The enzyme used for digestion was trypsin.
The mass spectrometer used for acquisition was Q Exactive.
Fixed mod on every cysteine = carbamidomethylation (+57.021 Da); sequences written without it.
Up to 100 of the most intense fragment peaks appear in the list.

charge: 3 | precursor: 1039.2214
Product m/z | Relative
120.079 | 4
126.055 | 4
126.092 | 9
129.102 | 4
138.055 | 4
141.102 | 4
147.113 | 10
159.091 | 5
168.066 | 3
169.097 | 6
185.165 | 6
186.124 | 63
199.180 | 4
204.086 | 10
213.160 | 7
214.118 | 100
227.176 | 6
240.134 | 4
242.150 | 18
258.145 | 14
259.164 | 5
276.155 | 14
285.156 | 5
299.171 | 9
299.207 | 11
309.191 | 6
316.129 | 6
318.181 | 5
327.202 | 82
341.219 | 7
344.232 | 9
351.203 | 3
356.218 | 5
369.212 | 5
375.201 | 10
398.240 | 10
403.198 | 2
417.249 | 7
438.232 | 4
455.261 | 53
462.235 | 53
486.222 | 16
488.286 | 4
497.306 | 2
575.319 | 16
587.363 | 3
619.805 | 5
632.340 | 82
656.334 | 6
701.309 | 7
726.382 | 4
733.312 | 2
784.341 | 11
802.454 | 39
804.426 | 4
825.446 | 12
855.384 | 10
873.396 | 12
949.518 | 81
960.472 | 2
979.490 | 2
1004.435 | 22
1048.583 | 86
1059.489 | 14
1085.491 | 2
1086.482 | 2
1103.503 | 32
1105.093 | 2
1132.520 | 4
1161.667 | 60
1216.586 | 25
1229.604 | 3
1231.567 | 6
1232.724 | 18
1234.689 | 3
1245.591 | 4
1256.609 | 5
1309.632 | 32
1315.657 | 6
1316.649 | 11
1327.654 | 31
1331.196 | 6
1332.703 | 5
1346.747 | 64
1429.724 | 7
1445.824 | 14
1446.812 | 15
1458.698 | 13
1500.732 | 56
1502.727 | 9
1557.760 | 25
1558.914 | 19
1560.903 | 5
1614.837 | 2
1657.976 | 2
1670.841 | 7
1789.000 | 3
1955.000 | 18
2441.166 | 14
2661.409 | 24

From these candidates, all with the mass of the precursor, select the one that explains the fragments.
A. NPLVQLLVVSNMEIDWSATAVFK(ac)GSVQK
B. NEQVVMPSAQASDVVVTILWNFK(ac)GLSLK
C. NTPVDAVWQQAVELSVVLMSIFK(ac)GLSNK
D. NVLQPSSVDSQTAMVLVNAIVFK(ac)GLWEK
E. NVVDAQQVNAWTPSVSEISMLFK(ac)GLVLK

NVLQPSSVDSQTAMVLVNAIVFK(ac)GLWEK, candidate D. b and y ions with a match: 1 for A, 2 for B, 2 for C, 28 for D and 2 for E.

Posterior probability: 0.90
Labelled peaks:
mz,ion
120.079,immonium F
126.092,immonium K(ac)-NH3
129.102,y1-H2O
147.113,y1
159.091,immonium W
185.165,int(VL-CO)
186.124,a2
213.160,int(VL)
214.118,b2
242.150,int(LQ)
258.145,y2-H2O
276.155,y2
285.156,int(VNA)
299.171,int(NAI)
299.207,a3
309.191,b3-H2O
316.129,int(WE)
318.181,int(FK(ac))
327.202,b3
341.219,int(VLQ)
375.201,int(FK(ac)G)
398.240,int(LVNA)
403.198,int(TAMV)
417.249,int(VFK(ac))
438.232,b4-NH3
455.261,b4
462.235,y3
486.222,int(PSSVD)
488.286,int(FK(ac)GL)
575.319,y4
632.340,y5
726.382,b7
802.454,y6
825.446,b8
949.518,y7
1048.583,y8
1161.667,y9
1232.724,y10
1256.609,b12
1309.632,b13-H2O
1327.654,b13
1331.196,y24 2+
1346.747,y11
1445.824,y12
1458.698,b14
1557.760,b15
1558.914,y13
1657.976,y14
1670.841,b16
1789.000,y15
1955.000,b19
2661.409,y24